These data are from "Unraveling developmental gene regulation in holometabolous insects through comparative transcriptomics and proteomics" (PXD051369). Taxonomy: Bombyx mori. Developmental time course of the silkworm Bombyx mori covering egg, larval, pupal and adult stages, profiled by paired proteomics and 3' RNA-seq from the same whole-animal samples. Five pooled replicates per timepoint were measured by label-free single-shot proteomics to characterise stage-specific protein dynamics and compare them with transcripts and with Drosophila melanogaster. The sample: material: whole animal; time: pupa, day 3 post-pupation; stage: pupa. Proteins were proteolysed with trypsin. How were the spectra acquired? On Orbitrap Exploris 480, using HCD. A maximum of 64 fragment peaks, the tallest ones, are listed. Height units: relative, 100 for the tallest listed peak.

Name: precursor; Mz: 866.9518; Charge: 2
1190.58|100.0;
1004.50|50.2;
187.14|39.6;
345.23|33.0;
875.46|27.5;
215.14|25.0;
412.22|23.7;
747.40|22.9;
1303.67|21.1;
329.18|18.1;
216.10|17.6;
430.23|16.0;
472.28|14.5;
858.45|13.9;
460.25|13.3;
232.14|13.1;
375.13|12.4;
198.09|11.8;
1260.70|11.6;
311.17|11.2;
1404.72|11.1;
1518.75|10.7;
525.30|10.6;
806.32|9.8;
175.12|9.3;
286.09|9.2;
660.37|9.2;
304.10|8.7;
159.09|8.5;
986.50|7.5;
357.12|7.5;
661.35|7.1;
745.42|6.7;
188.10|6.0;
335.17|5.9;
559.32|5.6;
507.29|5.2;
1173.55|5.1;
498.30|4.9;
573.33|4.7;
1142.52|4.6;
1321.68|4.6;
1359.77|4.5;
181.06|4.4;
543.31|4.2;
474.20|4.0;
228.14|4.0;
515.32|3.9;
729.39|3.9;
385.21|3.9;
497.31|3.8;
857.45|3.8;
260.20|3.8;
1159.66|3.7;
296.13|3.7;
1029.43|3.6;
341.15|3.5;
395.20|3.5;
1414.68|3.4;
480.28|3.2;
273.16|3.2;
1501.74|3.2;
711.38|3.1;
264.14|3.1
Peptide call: TLNTLWEQSTVDLGR
Conf.: 0.99
PTMs: none; Monoisotopic mass: 1731.8792 Da; Observed mass: 1731.889 Da; Order taken from the database: T1-L2
Assignments:
1190.58|100.0 <y10>;
1004.50|50.2 <y9>;
187.14|39.6 <a2>;
345.23|33.0 <y3>;
875.46|27.5 <y8>;
215.14|25.0 <b2>;
412.22|23.7 <b4-18>;
747.40|22.9 <y7>;
1303.67|21.1 <y11>;
329.18|18.1 <b3>;
216.10|17.6 <int NT>;
430.23|16.0 <b4>;
472.28|14.5 <?>;
858.45|13.9 <b7>;
460.25|13.3 <y4>;
232.14|13.1 <y2>;
375.13|12.4 <?>;
198.09|11.8 <int NT-18>;
1260.70|11.6 <?>;
311.17|11.2 <b3-18>;
1404.72|11.1 <y12>;
1518.75|10.7 <y13>;
525.30|10.6 <b5-18>;
806.32|9.8 <?>;
175.12|9.3 <y1>;
286.09|9.2 <?>;
660.37|9.2 <y6>;
304.10|8.7 <?>;
159.09|8.5 <imm W>;
986.50|7.5 <b8>;
357.12|7.5 <?>;
661.35|7.1 <?>;
745.42|6.7 <?>;
188.10|6.0 <int NT-28>;
335.17|5.9 <?>;
559.32|5.6 <y5>;
507.29|5.2 <?>;
1173.55|5.1 <y10-17>;
498.30|4.9 <?>;
573.33|4.7 <?>;
1142.52|4.6 <?>;
1321.68|4.6 <?>;
1359.77|4.5 <?>;
181.06|4.4 <?>;
543.31|4.2 <b5>;
474.20|4.0 <?>;
228.14|4.0 <int LN>;
515.32|3.9 <a5>;
729.39|3.9 <b6>;
385.21|3.9 <int VDLG>;
497.31|3.8 <?>;
857.45|3.8 <y8-18>;
260.20|3.8 <?>;
1159.66|3.7 <?>;
296.13|3.7 <?>;
1029.43|3.6 <?>;
341.15|3.5 <?>;
395.20|3.5 <?>;
1414.68|3.4 <?>;
480.28|3.2 <?>;
273.16|3.2 <?>;
1501.74|3.2 <?>;
711.38|3.1 <b6-18>;
264.14|3.1 <?>